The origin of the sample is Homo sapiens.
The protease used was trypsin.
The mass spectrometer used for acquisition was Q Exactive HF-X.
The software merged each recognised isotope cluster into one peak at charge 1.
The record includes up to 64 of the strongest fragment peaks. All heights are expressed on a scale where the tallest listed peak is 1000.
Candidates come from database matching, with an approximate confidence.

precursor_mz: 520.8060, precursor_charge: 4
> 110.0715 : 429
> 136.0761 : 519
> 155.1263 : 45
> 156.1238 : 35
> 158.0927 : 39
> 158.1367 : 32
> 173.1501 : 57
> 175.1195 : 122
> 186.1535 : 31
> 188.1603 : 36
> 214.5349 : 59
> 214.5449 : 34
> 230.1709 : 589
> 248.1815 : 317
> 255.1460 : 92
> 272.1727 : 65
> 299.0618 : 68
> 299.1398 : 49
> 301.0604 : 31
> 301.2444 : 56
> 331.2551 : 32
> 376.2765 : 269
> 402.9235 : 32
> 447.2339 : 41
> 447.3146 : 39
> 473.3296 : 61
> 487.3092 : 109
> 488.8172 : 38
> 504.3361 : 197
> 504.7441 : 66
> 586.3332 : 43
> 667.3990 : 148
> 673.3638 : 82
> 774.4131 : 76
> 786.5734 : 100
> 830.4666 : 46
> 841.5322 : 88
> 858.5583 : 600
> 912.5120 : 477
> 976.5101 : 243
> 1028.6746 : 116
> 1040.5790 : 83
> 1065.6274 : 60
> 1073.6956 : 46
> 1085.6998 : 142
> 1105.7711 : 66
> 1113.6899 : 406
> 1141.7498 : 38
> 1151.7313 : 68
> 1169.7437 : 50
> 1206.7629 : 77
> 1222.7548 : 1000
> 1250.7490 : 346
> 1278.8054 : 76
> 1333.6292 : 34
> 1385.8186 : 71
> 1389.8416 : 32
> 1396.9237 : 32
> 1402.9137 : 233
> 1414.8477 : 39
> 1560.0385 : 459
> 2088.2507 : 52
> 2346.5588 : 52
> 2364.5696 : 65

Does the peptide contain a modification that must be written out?
Yes, it bears a TMT 6/10/11-plex tag on the N-terminus and a TMT 6/10/11-plex tag on K2.

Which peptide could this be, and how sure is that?
(+229.16)-RK(+229.16)DPLTHTSNSLPR
Certainty: confident, 99%
Next best: none

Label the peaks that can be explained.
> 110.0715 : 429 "imm(H)"
> 136.0761 : 519 "?"
> 155.1263 : 45 "?"
> 156.1238 : 35 "?"
> 158.0927 : 39 "y1-NH3"
> 158.1367 : 32 "?"
> 173.1501 : 57 "?"
> 175.1195 : 122 "y1"
> 186.1535 : 31 "?"
> 188.1603 : 36 "?"
> 214.5349 : 59 "?"
> 214.5449 : 34 "?"
> 230.1709 : 589 "intact tag"
> 248.1815 : 317 "?"
> 255.1460 : 92 "y2-NH3"
> 272.1727 : 65 "y2"
> 299.0618 : 68 "?"
> 299.1398 : 49 "?"
> 301.0604 : 31 "?"
> 301.2444 : 56 "?"
> 331.2551 : 32 "?"
> 376.2765 : 269 "?"
> 402.9235 : 32 "?"
> 447.2339 : 41 "y8-H2O^2+"
> 447.3146 : 39 "?"
> 473.3296 : 61 "?"
> 487.3092 : 109 "?"
> 488.8172 : 38 "?"
> 504.3361 : 197 "?"
> 504.7441 : 66 "?"
> 586.3332 : 43 "y5"
> 667.3990 : 148 "?"
> 673.3638 : 82 "y6"
> 774.4131 : 76 "y7"
> 786.5734 : 100 "?"
> 830.4666 : 46 "?"
> 841.5322 : 88 "b3-NH3"
> 858.5583 : 600 "b3"
> 912.5120 : 477 "?"
> 976.5101 : 243 "?"
> 1028.6746 : 116 "?"
> 1040.5790 : 83 "?"
> 1065.6274 : 60 "?"
> 1073.6956 : 46 "?"
> 1085.6998 : 142 "?"
> 1105.7711 : 66 "?"
> 1113.6899 : 406 "?"
> 1141.7498 : 38 "a6"
> 1151.7313 : 68 "b6-H2O"
> 1169.7437 : 50 "b6"
> 1206.7629 : 77 "?"
> 1222.7548 : 1000 "?"
> 1250.7490 : 346 "?"
> 1278.8054 : 76 "?"
> 1333.6292 : 34 "?"
> 1385.8186 : 71 "?"
> 1389.8416 : 32 "b8-H2O"
> 1396.9237 : 32 "?"
> 1402.9137 : 233 "?"
> 1414.8477 : 39 "?"
> 1560.0385 : 459 "?"
> 2088.2507 : 52 "?"
> 2346.5588 : 52 "?"
> 2364.5696 : 65 "?"

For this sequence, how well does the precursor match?
Expected m/z 520.8061; deviation -0.3 ppm.

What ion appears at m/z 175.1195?
The signal at m/z 175.1195 is annotated y1: the last residue (R), charge 1+.

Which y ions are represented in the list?
y1, y2, y5, y6 and y7.

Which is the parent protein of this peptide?
Spastin (SPAST, Q9UBP0), residues 235 to 248.